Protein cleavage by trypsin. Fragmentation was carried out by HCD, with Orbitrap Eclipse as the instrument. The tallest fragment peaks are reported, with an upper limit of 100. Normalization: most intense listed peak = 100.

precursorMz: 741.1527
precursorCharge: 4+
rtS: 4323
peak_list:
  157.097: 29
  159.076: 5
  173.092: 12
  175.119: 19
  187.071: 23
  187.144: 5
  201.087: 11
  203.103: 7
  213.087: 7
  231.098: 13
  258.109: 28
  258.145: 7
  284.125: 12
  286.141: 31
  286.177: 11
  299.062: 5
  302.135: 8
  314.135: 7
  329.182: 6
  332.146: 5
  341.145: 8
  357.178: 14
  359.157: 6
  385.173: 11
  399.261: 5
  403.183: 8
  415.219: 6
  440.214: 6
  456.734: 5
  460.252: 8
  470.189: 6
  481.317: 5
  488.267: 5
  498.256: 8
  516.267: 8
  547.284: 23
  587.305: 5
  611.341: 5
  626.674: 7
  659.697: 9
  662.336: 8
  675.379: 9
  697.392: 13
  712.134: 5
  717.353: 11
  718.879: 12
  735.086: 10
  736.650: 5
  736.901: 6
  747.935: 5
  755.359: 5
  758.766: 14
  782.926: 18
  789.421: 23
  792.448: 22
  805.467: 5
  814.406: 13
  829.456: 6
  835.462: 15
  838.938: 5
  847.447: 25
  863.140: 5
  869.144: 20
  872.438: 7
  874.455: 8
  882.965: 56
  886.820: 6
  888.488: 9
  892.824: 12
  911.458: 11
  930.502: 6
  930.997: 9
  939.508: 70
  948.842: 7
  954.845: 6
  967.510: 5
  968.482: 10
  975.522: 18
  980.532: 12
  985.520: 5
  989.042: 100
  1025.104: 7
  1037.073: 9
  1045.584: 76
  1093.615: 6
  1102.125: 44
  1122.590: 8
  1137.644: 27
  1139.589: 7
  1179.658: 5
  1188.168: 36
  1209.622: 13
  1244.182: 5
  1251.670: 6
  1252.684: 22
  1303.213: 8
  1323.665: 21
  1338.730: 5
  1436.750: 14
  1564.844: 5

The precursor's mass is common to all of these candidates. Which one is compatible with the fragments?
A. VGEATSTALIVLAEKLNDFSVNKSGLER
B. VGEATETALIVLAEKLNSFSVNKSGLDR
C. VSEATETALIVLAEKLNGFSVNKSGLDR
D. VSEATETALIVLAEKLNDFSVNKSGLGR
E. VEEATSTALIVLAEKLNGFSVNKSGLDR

Select B (VGEATETALIVLAEKLNSFSVNKSGLDR). Counting the matched b and y ions gives 13 for A, 43 for B, 11 for C, 2 for D and 11 for E.

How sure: 99%
Labelled peaks: 157.097 = b2, 159.076 = internal-GE-CO, 173.092 = internal-AT, 175.119 = y1, 187.071 = internal-GE, 201.087 = internal-EA, 203.103 = internal-TE-CO, 213.087 = internal-TE-H2O, 231.098 = internal-TE, 258.109 = internal-GEA, 258.145 = a3, 284.125 = internal-EAT-H2O, 286.141 = b3, 286.177 = internal-TAL, 302.135 = internal-EAT, 314.135 = internal-TET-H2O, 329.182 = a4, 332.146 = internal-TET, 357.178 = b4, 359.157 = internal-GEAT, 399.261 = internal-TALI, 403.183 = internal-ATET, 415.219 = internal-ETAL, 440.214 = b5-H2O, 460.252 = y4, 488.267 = y9 2+, 547.284 = y5, 626.674 = y17 3+, 659.697 = y18 3+, 662.336 = y12 2+, 675.379 = y6, 697.392 = y19 3+, 718.879 = y13 2+, 735.086 = y20 3+, 736.650 = prec-H2O 4+, 736.901 = prec-NH3 4+, 758.766 = y21 3+, 782.926 = y14 2+, 789.421 = y7, 792.448 = y22 3+, 835.462 = y23 3+, 838.938 = y15-NH3 2+, 847.447 = y15 2+, 869.144 = y24 3+, 872.438 = b9, 874.455 = y16-NH3 2+, 882.965 = y16 2+, 888.488 = y8, 892.824 = y25 3+, 930.502 = y17-H2O 2+, 930.997 = y17-NH3 2+, 939.508 = y17 2+, 954.845 = y27 3+, 967.510 = b10-H2O, 975.522 = y9, 980.532 = y18-NH3 2+, 985.520 = b10, 989.042 = y18 2+, 1037.073 = y19-NH3 2+, 1045.584 = y19 2+, 1093.615 = y20-NH3 2+, 1102.125 = y20 2+, 1122.590 = y10, 1137.644 = y21 2+, 1179.658 = b12-H2O, 1188.168 = y22 2+, 1209.622 = y11, 1244.182 = y23-NH3 2+, 1251.670 = b24 2+, 1252.684 = y23 2+, 1303.213 = y24 2+, 1323.665 = y12, 1338.730 = y25 2+, 1436.750 = y13, 1564.844 = y14